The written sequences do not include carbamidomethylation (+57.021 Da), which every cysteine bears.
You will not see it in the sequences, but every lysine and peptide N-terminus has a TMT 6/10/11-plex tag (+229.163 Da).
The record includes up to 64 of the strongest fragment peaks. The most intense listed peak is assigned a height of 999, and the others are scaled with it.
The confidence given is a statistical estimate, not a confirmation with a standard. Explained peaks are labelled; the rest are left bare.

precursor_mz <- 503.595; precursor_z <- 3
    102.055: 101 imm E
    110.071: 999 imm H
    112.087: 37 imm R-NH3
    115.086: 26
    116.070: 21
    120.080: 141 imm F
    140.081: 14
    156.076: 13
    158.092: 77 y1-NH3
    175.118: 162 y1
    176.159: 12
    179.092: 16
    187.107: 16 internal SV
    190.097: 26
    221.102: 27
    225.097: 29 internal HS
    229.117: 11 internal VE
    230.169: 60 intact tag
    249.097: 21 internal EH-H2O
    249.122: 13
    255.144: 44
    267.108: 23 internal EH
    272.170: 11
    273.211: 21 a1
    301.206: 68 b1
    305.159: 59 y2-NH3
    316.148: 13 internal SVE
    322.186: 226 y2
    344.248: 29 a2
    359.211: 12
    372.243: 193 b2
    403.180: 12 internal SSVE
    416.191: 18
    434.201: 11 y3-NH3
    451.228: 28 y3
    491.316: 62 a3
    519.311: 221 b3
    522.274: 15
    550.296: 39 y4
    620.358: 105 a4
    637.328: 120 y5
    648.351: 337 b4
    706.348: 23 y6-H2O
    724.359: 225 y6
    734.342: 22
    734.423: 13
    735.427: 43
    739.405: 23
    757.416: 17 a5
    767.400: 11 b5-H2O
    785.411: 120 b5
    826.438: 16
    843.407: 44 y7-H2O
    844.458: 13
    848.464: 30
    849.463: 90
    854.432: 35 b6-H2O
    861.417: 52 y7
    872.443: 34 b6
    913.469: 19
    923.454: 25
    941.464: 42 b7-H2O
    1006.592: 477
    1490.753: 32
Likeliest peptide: AAFEHSSVEFR
Certainty: 99%
Chemical formula: C65[13C]4H102N17[15N]O20
Bonds covered: 10 of 10
From protein: NAD-dependent epimerase/dehydratase domain-containing protein (NEMVEDRAFT_v1g182064, A7RUD0)
Protein's organism: Nematostella vectensis
Measured neutral mass: 1507.763 Da

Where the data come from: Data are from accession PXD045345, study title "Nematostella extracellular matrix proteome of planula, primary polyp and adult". The biological source of the sample is Nematostella vectensis. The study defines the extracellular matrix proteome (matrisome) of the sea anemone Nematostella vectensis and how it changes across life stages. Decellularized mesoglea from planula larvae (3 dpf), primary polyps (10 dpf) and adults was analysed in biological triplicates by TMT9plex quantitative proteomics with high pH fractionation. The sample: material: decellularized mesoglea (extracellular matrix). Peptides were produced with trypsin as the protease. The peptides were measured on Q Exactive.